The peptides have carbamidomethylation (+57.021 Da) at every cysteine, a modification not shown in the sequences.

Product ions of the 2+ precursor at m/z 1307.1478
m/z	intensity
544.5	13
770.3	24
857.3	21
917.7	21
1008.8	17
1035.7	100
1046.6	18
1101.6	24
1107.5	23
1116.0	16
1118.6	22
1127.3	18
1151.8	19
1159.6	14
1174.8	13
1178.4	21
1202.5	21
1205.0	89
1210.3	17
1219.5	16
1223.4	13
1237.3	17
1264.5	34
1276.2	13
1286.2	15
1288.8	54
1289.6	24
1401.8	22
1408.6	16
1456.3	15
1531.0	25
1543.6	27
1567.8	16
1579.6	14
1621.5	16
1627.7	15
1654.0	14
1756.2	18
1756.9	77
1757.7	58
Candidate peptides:
  TLEEAPDTPEEIEIEFLNGEPIK 0.90
Formula: C116H181N25O43 | Monoisotopic mass: 2612.2745 Da | Explained intensity: 45% | Bond coverage: 9 of 22 | Taxon: Eubacterium limosum | Measured neutral mass: 2612.281 Da
Labelled peaks: b5 = 544.5 | y7 = 770.3 | b8 = 857.3 | y8 = 917.7 | y18²⁺ = 1035.7 | y9 = 1046.6 | y10 = 1159.6 | y11 = 1288.8 | y12 = 1401.8 | y13 = 1531.0 | b14 = 1567.8 | y15 = 1756.9 | y15 isotope = 1757.7

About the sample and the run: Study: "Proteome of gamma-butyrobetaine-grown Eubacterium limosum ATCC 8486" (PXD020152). The analysed material came from Eubacterium limosum. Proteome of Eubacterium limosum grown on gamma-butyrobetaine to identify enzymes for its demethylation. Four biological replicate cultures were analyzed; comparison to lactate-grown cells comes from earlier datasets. Experimental condition: strain: ATCC 8486; genome: CP019962.1; material: cells; treatment: gamma-butyrobetaine as growth substrate; dose: 50 mM; medium: defined anaerobic low salt medium. The peptides come from proteins digested with trypsin. What were the spectra measured on? Orbitrap Fusion. Low-resolution MS/MS; allow 0.5 m/z on fragment masses.